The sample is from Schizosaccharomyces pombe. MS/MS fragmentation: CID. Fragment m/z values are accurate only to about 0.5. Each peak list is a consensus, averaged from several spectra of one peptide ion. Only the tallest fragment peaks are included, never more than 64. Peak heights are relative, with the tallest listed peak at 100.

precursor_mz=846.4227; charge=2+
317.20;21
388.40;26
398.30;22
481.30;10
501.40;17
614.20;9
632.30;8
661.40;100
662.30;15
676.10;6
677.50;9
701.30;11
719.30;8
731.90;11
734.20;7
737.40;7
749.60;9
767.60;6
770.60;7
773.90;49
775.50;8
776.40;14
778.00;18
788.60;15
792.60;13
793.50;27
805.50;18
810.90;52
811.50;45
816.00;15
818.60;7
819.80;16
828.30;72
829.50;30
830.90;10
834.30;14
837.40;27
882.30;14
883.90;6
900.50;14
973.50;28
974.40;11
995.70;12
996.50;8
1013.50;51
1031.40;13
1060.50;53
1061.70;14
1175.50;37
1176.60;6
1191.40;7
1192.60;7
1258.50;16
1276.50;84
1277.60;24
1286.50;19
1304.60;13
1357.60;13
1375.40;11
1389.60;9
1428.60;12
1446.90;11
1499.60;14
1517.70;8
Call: GTGSITDSQALC(cam)IAAAR, 0.99
Mods: carbamidomethylation on C12; Chemical formula: C68H118N22O26S; Explained intensity: 56%; Backbone bonds with an ion: 12 of 16; Species: Schizosaccharomyces pombe
What each peak is: y3 at 317.20; y4 or a5 at 388.40; b5-H2O at 398.30; y5 at 501.40; b7-H2O at 614.20; b7 at 632.30; y6 at 661.40; y6+i at 662.30; b8-H2O at 701.30; b8 at 719.30; y15(2+) at 767.60; precursor-H2O(2+) at 837.40; b10-H2O at 900.50; y9 at 973.50; y9+i at 974.40; b11-H2O at 1013.50; b11 at 1031.40; y10 at 1060.50; y10+i at 1061.70; y11 at 1175.50; y11+i at 1176.60; b12 at 1191.40; y12 at 1276.50; y12+i at 1277.60; b13-H2O at 1286.50; b13 at 1304.60; b14-H2O at 1357.60; y13 at 1389.60; b15-H2O at 1428.60; b15 at 1446.90; b16-H2O at 1499.60; b16 at 1517.70